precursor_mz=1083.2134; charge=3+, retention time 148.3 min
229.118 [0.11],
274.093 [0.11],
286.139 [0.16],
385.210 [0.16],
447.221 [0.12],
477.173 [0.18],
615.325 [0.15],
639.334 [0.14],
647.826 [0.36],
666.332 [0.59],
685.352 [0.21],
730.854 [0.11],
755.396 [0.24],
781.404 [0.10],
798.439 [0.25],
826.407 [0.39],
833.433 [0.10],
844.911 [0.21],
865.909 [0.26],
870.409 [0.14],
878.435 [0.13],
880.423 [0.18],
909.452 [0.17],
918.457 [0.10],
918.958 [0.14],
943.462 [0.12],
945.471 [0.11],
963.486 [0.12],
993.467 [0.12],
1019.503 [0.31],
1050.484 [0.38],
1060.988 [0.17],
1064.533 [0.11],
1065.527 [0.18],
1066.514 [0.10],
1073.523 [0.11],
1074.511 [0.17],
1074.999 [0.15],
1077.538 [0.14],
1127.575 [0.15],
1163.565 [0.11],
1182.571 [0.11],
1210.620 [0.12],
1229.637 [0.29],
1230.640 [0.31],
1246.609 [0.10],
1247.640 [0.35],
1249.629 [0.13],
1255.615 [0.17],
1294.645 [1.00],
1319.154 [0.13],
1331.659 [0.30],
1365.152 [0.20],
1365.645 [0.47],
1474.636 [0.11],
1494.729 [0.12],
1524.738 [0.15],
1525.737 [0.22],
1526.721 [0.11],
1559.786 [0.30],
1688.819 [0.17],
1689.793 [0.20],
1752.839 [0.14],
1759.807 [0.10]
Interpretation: unknown

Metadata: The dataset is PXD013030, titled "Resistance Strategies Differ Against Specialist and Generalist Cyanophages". The proteins underwent trypsin digestion. The instrument was Q Exactive, and the fragmentation method was HCD.